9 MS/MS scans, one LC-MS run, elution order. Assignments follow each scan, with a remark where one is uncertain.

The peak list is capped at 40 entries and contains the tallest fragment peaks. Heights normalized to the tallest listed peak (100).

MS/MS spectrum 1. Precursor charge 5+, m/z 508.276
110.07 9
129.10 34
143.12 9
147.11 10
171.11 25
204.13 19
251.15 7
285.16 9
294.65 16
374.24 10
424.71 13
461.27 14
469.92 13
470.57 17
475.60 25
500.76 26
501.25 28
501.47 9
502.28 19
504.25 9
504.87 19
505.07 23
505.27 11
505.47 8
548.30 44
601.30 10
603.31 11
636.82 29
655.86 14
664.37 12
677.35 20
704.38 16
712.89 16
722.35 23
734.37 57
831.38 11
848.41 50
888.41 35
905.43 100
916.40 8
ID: no reliable match

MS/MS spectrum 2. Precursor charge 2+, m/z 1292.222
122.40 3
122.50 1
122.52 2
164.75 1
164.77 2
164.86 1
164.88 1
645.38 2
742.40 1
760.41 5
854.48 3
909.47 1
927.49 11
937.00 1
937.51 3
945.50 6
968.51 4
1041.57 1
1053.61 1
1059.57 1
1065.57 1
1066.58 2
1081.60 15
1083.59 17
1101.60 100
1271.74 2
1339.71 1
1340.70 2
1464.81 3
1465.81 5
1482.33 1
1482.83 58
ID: unassigned

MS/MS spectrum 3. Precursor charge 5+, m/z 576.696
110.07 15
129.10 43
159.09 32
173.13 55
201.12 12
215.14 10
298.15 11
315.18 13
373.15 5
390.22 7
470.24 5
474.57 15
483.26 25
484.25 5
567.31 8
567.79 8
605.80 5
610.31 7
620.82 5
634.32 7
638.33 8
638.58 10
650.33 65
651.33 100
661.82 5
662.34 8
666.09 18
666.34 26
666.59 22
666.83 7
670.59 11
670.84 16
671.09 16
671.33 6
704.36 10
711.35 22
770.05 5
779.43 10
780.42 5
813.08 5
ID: unknown

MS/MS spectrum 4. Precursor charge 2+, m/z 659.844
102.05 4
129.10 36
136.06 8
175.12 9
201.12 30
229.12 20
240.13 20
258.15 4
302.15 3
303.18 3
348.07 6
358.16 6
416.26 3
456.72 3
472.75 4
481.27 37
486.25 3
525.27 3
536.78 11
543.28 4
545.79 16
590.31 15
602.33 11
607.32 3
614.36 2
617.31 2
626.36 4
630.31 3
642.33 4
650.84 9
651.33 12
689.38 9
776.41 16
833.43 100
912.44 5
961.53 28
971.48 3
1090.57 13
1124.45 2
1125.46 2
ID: KGHGYGRM[Oxidation]QLR
Assignment confidence: 35%
Peak identities:
175.12: y1
416.26: y3
525.27: b5-H2O
543.28: b5
650.84: parent-H2O^2+
651.33: parent-NH3^2+
776.41: y6

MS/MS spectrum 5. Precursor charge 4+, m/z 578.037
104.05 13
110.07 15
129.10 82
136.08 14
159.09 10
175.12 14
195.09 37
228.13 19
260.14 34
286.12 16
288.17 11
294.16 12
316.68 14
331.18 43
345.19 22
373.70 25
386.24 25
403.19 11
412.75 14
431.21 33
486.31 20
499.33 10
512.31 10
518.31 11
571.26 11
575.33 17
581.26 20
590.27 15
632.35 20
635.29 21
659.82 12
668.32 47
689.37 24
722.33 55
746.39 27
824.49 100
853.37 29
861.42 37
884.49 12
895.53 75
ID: no peptide assigned
Some peaks fit a peptide that may have been co-isolated: MKAPLDLPAAK (2+, m/z 577.83): b2 260.14, b3 331.18, y4 386.24, y5 499.33, y8 824.49, y9 895.53

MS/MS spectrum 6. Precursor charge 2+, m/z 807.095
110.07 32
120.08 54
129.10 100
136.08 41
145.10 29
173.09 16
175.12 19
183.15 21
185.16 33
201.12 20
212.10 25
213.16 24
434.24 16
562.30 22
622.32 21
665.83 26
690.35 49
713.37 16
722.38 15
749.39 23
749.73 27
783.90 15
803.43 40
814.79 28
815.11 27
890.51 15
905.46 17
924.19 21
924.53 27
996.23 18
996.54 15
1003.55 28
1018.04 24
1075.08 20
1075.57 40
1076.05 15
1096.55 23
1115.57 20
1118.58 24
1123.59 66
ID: none found

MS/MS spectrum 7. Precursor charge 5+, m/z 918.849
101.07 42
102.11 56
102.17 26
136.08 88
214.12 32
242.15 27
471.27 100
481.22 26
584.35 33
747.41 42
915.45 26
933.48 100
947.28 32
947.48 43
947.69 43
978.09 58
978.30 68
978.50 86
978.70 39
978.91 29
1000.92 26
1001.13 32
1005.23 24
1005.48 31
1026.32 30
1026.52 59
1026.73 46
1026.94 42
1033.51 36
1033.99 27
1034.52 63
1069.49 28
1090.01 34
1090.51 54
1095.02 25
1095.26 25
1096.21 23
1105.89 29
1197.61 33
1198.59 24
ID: unidentified

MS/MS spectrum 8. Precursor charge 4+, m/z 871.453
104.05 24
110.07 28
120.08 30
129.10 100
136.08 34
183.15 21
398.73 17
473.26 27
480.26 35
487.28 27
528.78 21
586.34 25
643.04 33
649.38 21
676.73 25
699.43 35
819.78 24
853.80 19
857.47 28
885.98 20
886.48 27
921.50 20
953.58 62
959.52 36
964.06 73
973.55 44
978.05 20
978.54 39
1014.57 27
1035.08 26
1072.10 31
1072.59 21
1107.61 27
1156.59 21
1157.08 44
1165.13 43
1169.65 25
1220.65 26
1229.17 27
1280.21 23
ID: no confident match

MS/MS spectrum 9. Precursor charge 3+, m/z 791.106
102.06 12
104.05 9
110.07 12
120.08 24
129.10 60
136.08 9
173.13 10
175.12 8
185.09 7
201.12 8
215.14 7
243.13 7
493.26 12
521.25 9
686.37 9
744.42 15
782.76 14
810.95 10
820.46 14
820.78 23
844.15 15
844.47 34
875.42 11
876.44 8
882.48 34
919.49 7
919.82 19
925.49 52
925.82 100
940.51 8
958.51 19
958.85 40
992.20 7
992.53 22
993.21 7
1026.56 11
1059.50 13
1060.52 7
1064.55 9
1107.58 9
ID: no peptide assigned

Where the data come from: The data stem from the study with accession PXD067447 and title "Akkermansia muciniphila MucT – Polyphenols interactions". Origin (species): Akkermansia muciniphila ATCC BAA-835. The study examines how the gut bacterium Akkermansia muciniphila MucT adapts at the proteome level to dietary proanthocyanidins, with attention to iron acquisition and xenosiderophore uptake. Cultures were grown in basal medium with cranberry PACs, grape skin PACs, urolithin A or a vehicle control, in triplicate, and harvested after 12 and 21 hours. The sample: strain: MucT (ATCC BAA-835); material: cells; medium: basal medium; treatment: vehicle control; time: 21 h. The digestion used trypsin. Note that the data were acquired on Orbitrap Exploris 480 with HCD fragmentation.